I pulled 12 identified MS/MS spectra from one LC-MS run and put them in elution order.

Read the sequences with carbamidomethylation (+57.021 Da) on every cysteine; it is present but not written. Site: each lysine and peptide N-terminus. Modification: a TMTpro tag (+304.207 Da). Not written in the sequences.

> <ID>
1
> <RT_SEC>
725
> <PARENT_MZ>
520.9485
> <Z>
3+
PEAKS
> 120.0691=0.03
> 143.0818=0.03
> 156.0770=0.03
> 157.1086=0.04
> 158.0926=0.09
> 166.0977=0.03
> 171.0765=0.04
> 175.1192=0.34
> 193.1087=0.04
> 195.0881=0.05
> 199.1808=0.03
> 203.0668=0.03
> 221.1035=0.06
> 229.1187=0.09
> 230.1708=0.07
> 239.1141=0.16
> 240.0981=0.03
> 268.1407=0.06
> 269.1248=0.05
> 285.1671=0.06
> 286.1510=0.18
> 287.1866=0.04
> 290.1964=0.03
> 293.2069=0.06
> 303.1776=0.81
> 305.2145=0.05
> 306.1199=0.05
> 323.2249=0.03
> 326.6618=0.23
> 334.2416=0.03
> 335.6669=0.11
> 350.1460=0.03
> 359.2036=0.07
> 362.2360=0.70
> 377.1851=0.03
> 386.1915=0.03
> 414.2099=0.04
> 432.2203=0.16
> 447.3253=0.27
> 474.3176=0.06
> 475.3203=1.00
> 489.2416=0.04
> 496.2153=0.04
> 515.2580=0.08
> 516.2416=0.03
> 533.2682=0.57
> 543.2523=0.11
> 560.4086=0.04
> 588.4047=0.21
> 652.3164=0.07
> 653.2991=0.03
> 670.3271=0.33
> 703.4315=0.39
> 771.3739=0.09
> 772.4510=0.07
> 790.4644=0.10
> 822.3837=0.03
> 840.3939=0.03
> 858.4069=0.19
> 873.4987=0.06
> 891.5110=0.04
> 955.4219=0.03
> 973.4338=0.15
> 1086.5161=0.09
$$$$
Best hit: GIIDSTHTEQR (confidence 99%)
Identified fragments: y(1)-H2O (157.1086) | y(1)-NH3 (158.0926) | y(1) (175.1192) | internal-DS (203.0668) | internal-TH-H2O (221.1035) | internal-ID (229.1187) | internal-TH (239.1141) | y(2)-H2O (285.1671) | y(2)-NH3 (286.1510) | y(2) (303.1776) | whole tag (305.2145) | y(5)-H2O++ (326.6618) | a(1) (334.2416) | y(5)++ (335.6669) | b(1) (362.2360) | y(6)-H2O++ (377.1851) | y(6)++ (386.1915) | y(3)-H2O (414.2099) | y(3) (432.2203) | a(2) (447.3253) | b(2) (475.3203) | internal-HTEQ (496.2153) | y(4)-H2O (515.2580) | y(4)-NH3 (516.2416) | y(4) (533.2682) | a(3) (560.4086) | b(3) (588.4047) | y(5)-H2O (652.3164) | y(5)-NH3 (653.2991) | y(5) (670.3271) | b(4) (703.4315) | y(6) (771.3739) | b(5)-H2O (772.4510) | b(5) (790.4644) | y(7)-H2O (840.3939) | y(7) (858.4069) | b(6)-H2O (873.4987) | b(6) (891.5110) | y(8)-H2O (955.4219) | y(8) (973.4338) | y(9) (1086.5161)

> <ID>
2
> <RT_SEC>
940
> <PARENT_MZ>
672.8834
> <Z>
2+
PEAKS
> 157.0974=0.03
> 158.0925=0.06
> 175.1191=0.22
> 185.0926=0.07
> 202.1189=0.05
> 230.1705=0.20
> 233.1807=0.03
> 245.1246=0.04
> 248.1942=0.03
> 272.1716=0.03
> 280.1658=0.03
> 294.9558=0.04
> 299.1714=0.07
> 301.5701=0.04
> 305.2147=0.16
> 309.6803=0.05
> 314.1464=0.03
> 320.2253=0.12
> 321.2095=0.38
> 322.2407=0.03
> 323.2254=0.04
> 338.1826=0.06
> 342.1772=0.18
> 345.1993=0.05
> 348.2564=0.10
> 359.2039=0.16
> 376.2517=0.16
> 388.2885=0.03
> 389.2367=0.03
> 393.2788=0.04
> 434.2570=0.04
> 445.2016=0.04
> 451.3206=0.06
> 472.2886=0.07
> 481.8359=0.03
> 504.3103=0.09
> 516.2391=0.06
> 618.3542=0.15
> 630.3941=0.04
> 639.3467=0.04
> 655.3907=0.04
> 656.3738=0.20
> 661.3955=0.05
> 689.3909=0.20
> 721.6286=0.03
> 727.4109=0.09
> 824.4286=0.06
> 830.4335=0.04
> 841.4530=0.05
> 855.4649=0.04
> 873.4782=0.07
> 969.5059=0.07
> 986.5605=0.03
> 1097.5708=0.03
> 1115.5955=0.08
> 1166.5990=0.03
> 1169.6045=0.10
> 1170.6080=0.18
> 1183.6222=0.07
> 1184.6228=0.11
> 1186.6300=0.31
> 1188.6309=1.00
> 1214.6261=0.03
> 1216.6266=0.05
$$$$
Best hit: AQNAPSLPSR (confidence 99%)
Identified fragments: y(1)-NH3 (158.0925) | y(1) (175.1191) | y(2)-NH3 (245.1246) | y(5)++ (280.1658) | whole tag (305.2147) | internal-QNA (314.1464) | y(3)-NH3 (342.1772) | a(1) (348.2564) | y(3) (359.2039) | b(1) (376.2517) | y(4) (472.2886) | b(2) (504.3103) | b(3) (618.3542) | y(6)-NH3 (639.3467) | y(6) (656.3738) | a(4) (661.3955) | b(4) (689.3909) | y(7) (727.4109) | y(8)-NH3 (824.4286) | y(8) (841.4530) | b(6)-H2O (855.4649) | b(6) (873.4782) | y(9) (969.5059) | b(7) (986.5605)

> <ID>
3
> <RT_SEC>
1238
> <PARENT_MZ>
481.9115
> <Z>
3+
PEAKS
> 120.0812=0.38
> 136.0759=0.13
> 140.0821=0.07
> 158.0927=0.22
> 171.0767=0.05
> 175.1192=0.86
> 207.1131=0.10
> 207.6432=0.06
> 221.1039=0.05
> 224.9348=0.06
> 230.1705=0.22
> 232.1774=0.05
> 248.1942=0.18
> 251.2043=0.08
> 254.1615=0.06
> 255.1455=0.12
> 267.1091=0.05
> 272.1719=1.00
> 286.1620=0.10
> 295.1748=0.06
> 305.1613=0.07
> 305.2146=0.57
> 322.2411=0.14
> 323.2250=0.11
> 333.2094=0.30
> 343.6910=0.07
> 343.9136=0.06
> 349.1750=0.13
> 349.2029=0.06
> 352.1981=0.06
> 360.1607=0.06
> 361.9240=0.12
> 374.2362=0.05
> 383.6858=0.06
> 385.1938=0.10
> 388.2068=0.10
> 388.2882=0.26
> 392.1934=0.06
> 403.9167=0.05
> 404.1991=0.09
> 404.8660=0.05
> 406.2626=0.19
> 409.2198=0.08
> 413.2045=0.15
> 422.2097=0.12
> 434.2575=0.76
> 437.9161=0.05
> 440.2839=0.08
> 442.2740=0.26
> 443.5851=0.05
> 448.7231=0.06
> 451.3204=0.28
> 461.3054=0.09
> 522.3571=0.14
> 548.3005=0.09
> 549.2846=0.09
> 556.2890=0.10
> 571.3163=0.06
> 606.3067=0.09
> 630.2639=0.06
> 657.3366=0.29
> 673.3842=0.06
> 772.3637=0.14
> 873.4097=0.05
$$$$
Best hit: EHTDTFSFR (confidence 99%)
Identified fragments: immonium F (120.0812) | y(1)-NH3 (158.0927) | y(1) (175.1192) | b(2)++ (286.1620) | y(2)-NH3 (305.1613) | whole tag (305.2146) | b(4)-H2O++ (385.1938) | y(3)-NH3 (392.1934) | a(1) (406.2626) | y(3) (409.2198) | b(1) (434.2575) | y(4) (556.2890) | b(2) (571.3163) | y(5) (657.3366) | y(6) (772.3637) | y(7) (873.4097)

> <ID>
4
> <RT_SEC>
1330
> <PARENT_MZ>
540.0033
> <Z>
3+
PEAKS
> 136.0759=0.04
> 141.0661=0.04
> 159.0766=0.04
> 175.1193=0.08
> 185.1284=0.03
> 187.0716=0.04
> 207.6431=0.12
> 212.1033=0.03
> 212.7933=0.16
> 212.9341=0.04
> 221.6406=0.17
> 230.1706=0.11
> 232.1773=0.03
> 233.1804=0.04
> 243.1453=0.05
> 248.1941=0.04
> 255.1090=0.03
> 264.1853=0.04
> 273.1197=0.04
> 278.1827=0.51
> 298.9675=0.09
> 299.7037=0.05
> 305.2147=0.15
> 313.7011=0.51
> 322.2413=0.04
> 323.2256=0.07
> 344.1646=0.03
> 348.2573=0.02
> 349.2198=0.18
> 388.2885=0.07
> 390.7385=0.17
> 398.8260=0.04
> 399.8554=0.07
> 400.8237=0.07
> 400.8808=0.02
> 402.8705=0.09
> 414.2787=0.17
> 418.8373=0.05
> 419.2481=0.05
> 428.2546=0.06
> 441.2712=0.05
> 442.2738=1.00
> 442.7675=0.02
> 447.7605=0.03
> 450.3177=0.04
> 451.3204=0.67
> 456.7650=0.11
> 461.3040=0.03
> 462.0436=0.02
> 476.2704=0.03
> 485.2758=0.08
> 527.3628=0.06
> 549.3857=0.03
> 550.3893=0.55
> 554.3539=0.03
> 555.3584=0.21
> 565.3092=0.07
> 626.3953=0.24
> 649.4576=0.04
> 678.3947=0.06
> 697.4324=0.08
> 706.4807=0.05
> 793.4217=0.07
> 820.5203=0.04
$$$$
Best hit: HLAATGGGVVK (confidence 99%)
Identified fragments: internal-TG-H2O (141.0661) | internal-TG (159.0766) | internal-LA (185.1284) | b(1)++ (221.6406) | internal-TGGG (273.1197) | b(2)++ (278.1827) | whole tag (305.2147) | b(3)++ (313.7011) | b(4)++ (349.2198) | b(5)-H2O++ (390.7385) | a(1) (414.2787) | b(6)-H2O++ (419.2481) | b(6)++ (428.2546) | b(1) (442.2738) | b(7)-H2O++ (447.7605) | y(1) (451.3204) | b(7)++ (456.7650) | b(8)-H2O++ (476.2704) | b(8)++ (485.2758) | a(2) (527.3628) | y(2) (550.3893) | b(2) (555.3584) | b(3) (626.3953) | y(3) (649.4576) | b(4) (697.4324) | y(4) (706.4807) | y(6) (820.5203)

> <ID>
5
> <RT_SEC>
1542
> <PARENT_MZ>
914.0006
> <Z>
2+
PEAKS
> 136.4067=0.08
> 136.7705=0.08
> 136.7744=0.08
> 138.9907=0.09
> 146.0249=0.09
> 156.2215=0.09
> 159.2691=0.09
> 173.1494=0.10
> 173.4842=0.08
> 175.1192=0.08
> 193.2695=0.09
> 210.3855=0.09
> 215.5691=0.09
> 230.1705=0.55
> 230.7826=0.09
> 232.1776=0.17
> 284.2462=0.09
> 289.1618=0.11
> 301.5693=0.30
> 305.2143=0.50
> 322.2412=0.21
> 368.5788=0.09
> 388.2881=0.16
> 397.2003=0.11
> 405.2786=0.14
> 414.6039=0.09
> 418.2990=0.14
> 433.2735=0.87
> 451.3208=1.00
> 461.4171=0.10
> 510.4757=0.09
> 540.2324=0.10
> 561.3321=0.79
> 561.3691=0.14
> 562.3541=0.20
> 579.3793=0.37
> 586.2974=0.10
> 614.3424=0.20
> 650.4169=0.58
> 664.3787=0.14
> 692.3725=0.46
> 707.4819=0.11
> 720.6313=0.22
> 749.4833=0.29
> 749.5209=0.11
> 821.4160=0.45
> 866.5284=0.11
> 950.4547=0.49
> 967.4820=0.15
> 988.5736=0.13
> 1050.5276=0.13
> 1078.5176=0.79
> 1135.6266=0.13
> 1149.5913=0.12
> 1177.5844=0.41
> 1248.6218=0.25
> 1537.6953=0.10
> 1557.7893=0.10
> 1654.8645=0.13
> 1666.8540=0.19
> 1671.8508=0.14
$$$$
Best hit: QQMEEQVAQK (confidence 99%)
Identified fragments: whole tag (305.2143) | a(1) (405.2786) | b(1) (433.2735) | y(1) (451.3208) | b(2) (561.3321) | y(2)-H2O (561.3691) | y(2)-NH3 (562.3541) | y(2) (579.3793) | y(3) (650.4169) | a(3) (664.3787) | b(3) (692.3725) | y(4) (749.4833) | b(4) (821.4160) | b(5) (950.4547) | y(6)-H2O (988.5736) | a(6) (1050.5276) | b(6) (1078.5176) | y(7) (1135.6266) | a(7) (1149.5913) | b(7) (1177.5844) | b(8) (1248.6218)

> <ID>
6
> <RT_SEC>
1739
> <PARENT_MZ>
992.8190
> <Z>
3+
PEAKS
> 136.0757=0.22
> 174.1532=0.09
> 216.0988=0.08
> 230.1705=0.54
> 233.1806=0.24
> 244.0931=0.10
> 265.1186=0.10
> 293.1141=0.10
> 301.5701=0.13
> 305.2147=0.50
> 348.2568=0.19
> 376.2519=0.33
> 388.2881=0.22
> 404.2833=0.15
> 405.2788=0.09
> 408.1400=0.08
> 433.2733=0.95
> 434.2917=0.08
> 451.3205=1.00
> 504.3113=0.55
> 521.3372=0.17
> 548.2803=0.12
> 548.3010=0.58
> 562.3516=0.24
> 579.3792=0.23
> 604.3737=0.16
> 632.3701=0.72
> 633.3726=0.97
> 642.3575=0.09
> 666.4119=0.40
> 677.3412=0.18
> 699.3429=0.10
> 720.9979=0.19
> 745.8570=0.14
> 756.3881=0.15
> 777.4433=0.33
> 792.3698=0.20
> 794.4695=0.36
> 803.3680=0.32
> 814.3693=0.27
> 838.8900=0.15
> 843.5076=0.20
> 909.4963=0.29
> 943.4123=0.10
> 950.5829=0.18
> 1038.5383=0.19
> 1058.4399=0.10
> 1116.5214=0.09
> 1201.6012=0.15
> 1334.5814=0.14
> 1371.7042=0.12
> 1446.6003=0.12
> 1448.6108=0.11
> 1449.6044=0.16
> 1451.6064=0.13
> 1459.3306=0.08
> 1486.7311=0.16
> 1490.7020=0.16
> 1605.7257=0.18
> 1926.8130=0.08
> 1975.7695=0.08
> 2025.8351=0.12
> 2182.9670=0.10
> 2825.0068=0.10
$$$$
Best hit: AGDEDRGQLEDDAVYEDQSQK (confidence 99%)
Identified fragments: immonium Y (136.0757) | internal-QS (216.0988) | internal-DQ (244.0931) | internal-YE-CO (265.1186) | internal-YE (293.1141) | whole tag (305.2147) | a(1) (348.2568) | b(1) (376.2519) | a(2) (405.2788) | internal-YED (408.1400) | b(2) (433.2733) | y(1)-NH3 (434.2917) | y(1) (451.3205) | b(3) (548.3010) | y(2)-NH3 (562.3516) | y(2) (579.3792) | y(3) (666.4119) | b(4) (677.3412) | b(11)++ (745.8570) | y(4)-NH3 (777.4433) | b(5) (792.3698) | y(4) (794.4695) | b(12)++ (803.3680) | b(13)++ (838.8900) | y(5) (909.4963) | y(6) (1038.5383) | b(8)-NH3 (1116.5214) | y(7) (1201.6012) | y(9) (1371.7042) | y(10) (1486.7311) | b(11) (1490.7020) | b(12) (1605.7257) | b(17) (2182.9670)

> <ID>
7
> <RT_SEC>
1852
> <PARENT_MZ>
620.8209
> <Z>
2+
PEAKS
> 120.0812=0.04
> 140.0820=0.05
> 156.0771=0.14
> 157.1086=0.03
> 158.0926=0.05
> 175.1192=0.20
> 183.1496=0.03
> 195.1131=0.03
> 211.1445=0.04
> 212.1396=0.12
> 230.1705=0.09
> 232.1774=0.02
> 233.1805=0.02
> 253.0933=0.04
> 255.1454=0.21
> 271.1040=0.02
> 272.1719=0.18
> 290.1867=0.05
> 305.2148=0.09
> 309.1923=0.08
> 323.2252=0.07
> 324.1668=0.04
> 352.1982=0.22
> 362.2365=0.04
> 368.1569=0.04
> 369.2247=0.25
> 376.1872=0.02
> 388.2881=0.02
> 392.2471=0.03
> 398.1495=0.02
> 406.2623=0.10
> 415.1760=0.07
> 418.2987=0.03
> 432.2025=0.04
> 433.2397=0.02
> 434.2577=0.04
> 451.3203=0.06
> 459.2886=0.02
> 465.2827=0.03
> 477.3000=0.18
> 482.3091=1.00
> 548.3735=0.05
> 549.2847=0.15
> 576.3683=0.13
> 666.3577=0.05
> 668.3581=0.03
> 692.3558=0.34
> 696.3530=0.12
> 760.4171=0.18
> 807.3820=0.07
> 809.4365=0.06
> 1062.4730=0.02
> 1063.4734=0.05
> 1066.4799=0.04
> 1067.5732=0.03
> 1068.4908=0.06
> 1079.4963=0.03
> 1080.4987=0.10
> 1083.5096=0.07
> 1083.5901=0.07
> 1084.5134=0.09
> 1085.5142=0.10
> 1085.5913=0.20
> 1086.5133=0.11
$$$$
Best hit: EDFICPR (confidence 98%)
Identified fragments: immonium F (120.0812) | y(1)-H2O (157.1086) | y(1)-NH3 (158.0926) | y(1) (175.1192) | y(2)-NH3 (255.1454) | y(2) (272.1719) | whole tag (305.2148) | internal-DFI (376.1872) | a(1) (406.2623) | y(3)-NH3 (415.1760) | y(3) (432.2025) | b(1) (434.2577) | b(2) (549.2847) | a(3) (668.3581) | y(5) (692.3558) | b(3) (696.3530) | y(6) (807.3820) | b(4) (809.4365)

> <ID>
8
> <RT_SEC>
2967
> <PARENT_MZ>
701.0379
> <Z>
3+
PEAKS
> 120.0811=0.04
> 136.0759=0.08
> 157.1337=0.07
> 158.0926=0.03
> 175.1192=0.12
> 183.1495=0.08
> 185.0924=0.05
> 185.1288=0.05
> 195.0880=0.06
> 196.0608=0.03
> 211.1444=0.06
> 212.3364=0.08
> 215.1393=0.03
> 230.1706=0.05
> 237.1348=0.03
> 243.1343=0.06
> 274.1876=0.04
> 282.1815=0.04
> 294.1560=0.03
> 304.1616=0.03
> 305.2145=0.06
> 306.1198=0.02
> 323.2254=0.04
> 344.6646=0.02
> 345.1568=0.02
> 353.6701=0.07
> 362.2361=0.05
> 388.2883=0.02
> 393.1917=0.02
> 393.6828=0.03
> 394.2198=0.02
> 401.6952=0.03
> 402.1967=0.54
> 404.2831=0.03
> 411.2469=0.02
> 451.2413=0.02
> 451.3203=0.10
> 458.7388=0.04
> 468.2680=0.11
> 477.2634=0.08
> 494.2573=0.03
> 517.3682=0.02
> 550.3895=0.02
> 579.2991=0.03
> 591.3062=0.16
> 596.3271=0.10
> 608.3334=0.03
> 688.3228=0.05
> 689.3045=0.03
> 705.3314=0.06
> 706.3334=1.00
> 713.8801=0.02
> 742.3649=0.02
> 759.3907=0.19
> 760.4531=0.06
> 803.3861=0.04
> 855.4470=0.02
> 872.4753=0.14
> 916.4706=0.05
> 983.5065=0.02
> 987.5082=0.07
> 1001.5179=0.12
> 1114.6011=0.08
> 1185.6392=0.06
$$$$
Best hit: GDNDPLALELYQGHVR (confidence 99%)
Identified fragments: immonium Y (136.0759) | internal-LA-CO (157.1337) | y(1)-NH3 (158.0926) | y(1) (175.1192) | internal-PL-CO (183.1495) | internal-LA (185.1288) | internal-GH (195.0880) | internal-PL (211.1444) | internal-LE-CO (215.1393) | internal-HV (237.1348) | internal-LE (243.1343) | y(2) (274.1876) | internal-PLA (282.1815) | internal-GHV (294.1560) | whole tag (305.2145) | b(1) (362.2361) | y(3)-NH3 (394.2198) | y(3) (411.2469) | y(4)-NH3 (451.2413) | y(4) (468.2680) | b(2) (477.2634) | y(5)-NH3 (579.2991) | b(3) (591.3062) | y(5) (596.3271) | b(4)-H2O (688.3228) | b(4)-NH3 (689.3045) | b(4) (706.3334) | y(6)-NH3 (742.3649) | y(6) (759.3907) | b(5) (803.3861) | y(7)-NH3 (855.4470) | y(7) (872.4753) | b(6) (916.4706) | y(8)-H2O (983.5065) | b(7) (987.5082) | y(8) (1001.5179) | y(9) (1114.6011) | y(10) (1185.6392)

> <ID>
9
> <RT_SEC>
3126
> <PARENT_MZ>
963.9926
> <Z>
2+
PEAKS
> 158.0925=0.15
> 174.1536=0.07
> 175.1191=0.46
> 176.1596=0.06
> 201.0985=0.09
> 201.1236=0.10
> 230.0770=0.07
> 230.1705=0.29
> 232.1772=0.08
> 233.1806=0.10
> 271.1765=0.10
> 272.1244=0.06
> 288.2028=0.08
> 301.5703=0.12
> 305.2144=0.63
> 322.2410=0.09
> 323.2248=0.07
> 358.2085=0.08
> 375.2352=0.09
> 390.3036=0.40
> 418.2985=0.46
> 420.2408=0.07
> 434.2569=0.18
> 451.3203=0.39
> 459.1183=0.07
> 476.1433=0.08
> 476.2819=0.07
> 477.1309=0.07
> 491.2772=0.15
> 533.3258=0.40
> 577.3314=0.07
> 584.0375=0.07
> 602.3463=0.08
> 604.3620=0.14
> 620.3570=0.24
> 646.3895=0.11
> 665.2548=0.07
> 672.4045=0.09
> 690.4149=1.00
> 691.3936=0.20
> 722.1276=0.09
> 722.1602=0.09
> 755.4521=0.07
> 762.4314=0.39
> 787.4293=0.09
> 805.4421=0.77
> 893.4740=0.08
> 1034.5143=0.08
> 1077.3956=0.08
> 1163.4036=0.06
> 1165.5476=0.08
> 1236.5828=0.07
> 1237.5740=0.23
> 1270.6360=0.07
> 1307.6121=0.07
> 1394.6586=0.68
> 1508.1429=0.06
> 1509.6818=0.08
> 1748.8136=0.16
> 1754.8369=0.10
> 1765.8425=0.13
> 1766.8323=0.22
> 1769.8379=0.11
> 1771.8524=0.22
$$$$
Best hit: IDSAAMNDDITTSLR (confidence 99%)
Identified fragments: y(1)-NH3 (158.0925) | y(1) (175.1191) | internal-SL (201.1236) | internal-ND (230.0770) | y(2)-NH3 (271.1765) | y(2) (288.2028) | whole tag (305.2144) | y(3)-NH3 (358.2085) | y(3) (375.2352) | a(1) (390.3036) | b(1) (418.2985) | internal-MNDD (476.1433) | y(4) (476.2819) | b(2) (533.3258) | y(5) (577.3314) | b(3)-H2O (602.3463) | b(3) (620.3570) | y(6)-H2O (672.4045) | y(6) (690.4149) | b(4) (691.3936) | b(5) (762.4314) | y(7)-H2O (787.4293) | y(7) (805.4421) | b(6) (893.4740) | y(9) (1034.5143) | y(10) (1165.5476) | y(11) (1236.5828) | b(9) (1237.5740) | y(13) (1394.6586) | y(14) (1509.6818)

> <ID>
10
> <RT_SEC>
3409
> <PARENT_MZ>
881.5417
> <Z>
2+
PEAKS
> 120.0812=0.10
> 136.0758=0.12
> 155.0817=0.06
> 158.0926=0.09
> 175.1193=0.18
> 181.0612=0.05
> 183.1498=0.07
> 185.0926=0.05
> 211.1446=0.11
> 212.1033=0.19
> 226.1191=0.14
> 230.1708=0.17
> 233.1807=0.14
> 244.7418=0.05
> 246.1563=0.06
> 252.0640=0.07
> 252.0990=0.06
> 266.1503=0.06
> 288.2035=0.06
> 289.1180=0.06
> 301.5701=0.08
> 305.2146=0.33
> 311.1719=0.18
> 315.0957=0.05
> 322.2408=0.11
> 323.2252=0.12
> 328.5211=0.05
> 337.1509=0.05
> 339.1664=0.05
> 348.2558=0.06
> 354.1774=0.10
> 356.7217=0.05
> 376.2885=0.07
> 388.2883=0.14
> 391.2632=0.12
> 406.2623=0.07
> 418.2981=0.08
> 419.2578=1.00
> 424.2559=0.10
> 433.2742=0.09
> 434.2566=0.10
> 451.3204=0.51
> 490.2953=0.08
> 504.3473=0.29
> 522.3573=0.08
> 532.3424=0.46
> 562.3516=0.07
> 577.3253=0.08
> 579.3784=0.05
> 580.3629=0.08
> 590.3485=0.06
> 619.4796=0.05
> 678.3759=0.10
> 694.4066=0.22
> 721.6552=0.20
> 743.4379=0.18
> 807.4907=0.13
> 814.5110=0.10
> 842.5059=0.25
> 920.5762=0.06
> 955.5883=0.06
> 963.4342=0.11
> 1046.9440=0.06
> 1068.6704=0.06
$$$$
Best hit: NLPNVIINEK (confidence 99%)
Identified fragments: internal-LP-CO (183.1498) | internal-LP (211.1446) | internal-PN (212.1033) | whole tag (305.2146) | internal-PNV (311.1719) | a(1) (391.2632) | b(1) (419.2578) | internal-LPNV (424.2559) | y(1) (451.3204) | a(2) (504.3473) | b(2) (532.3424) | y(2)-H2O (562.3516) | y(2) (580.3629) | y(3) (694.4066) | b(4) (743.4379) | y(4) (807.4907) | a(5) (814.5110) | b(5) (842.5059) | y(5) (920.5762) | b(6) (955.5883) | b(7) (1068.6704)

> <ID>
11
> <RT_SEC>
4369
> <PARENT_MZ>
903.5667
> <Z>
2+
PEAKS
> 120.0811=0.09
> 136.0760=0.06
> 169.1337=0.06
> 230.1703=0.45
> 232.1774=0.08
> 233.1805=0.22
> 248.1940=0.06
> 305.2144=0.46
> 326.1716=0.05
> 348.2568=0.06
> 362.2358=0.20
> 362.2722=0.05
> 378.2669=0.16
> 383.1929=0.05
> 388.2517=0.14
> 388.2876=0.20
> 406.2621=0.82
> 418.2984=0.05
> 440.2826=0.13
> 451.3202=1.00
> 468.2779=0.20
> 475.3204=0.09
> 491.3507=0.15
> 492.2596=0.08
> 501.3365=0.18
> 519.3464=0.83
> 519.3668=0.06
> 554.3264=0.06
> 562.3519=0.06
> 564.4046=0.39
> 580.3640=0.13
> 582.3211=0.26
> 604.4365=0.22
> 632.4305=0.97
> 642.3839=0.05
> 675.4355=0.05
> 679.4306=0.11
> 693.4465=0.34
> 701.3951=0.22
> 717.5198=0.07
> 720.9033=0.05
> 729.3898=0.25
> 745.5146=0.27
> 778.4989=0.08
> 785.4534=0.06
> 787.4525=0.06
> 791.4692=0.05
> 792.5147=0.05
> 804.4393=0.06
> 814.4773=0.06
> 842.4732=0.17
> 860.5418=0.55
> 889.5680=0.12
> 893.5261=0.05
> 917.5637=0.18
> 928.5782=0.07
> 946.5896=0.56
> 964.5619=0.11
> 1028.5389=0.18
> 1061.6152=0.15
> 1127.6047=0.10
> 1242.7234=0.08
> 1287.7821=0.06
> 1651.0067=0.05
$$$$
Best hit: TLLIDGPVELK (confidence 99%)
Identified fragments: whole tag (305.2144) | internal-PVE (326.1716) | a(1) (378.2669) | internal-IDGP (383.1929) | b(1) (406.2621) | y(1) (451.3202) | a(2) (491.3507) | b(2)-H2O (501.3365) | b(2) (519.3464) | y(2) (564.4046) | a(3) (604.4365) | b(3) (632.4305) | y(3)-H2O (675.4355) | y(3) (693.4465) | a(4) (717.5198) | b(4) (745.5146) | y(4) (792.5147) | b(5) (860.5418) | y(5) (889.5680) | b(6) (917.5637) | y(6)-H2O (928.5782) | y(6) (946.5896) | y(7) (1061.6152) | b(9) (1242.7234) | y(9) (1287.7821)
Probable second peptide in the scan: YNFIADVVEK (2+, m/z 903.52): y(2) (580.3640) | b(2) (582.3211) | y(3) (679.4306) | b(3) (729.3898) | y(4) (778.4989) | b(4) (842.4732) | y(5) (893.5261) | y(6) (964.5619) | b(6) (1028.5389) | b(7) (1127.6047)

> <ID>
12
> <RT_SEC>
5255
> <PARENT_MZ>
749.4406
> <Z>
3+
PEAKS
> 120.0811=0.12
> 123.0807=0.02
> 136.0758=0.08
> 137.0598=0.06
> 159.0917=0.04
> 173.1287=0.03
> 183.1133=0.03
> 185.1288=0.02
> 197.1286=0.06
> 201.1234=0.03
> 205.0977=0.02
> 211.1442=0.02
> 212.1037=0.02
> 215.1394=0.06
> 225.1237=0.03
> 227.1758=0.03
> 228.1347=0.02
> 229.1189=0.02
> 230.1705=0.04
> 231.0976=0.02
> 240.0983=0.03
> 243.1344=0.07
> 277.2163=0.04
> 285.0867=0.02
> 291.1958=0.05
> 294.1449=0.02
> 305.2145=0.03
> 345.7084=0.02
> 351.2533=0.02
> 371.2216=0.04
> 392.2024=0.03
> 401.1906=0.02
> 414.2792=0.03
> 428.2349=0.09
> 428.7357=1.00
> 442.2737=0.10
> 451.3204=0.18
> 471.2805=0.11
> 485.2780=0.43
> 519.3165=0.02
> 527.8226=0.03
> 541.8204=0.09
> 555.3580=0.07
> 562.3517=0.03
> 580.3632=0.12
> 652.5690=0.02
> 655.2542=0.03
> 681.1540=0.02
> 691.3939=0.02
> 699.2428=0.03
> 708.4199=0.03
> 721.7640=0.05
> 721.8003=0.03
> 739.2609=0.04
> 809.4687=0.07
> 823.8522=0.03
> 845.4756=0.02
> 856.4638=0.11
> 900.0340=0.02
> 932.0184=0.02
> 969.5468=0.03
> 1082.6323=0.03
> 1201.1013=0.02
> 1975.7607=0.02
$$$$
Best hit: HLWDLLLELTQEK (confidence 99%)
Identified fragments: immonium W (159.0917) | internal-LT-H2O (197.1286) | internal-DL-CO (201.1234) | internal-LT (215.1394) | internal-LE-H2O (225.1237) | internal-LL (227.1758) | internal-DL (229.1189) | internal-LE (243.1344) | whole tag (305.2145) | y(3)-H2O++ (345.7084) | b(3)++ (371.2216) | a(1) (414.2792) | b(4)++ (428.7357) | b(1) (442.2737) | y(1) (451.3204) | b(5)++ (485.2780) | b(6)++ (541.8204) | b(2) (555.3580) | y(2)-H2O (562.3517) | y(2) (580.3632) | y(3)-NH3 (691.3939) | y(3) (708.4199) | y(4) (809.4687) | b(4) (856.4638) | b(5) (969.5468) | b(6) (1082.6323)

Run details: Origin (species): Rattus norvegicus. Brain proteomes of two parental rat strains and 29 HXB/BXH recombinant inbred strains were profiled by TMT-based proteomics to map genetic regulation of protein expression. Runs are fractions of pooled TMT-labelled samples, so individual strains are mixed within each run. The sample: material: whole brain. Digested with trypsin. MS/MS on Orbitrap Fusion, fragmentation by HCD.